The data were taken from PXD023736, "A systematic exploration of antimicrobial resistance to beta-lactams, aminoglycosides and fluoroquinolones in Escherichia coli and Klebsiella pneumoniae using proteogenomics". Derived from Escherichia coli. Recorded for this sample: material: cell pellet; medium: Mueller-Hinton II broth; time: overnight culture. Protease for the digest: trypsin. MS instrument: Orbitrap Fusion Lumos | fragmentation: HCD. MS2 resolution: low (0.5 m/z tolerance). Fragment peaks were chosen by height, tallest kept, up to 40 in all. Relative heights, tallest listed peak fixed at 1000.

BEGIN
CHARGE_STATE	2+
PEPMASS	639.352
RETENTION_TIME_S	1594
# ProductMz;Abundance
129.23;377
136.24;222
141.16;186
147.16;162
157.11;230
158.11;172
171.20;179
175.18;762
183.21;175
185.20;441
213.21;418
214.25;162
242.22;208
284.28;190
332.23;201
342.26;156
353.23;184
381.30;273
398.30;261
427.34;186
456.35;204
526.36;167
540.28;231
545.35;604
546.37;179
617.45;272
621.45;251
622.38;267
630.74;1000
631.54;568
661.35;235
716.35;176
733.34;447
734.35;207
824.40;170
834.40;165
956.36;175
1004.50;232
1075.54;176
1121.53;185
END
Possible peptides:
#1 RTGW[Trp->Kynurenin]LDTVAVR: 70%
#2 something unlisted: 30%
Assigned peaks:
ion	m/z
y1	175.18
y5	545.35
y10	1121.53
b6	733.34
b7	834.40
b9	1004.50
y1-H2O	157.11
y4-NH3	427.34
b6-NH3	716.35
a1	129.23
a10	1075.54
precursor-H2O²⁺	630.74
y5 iso1	546.37
b6 iso1	734.35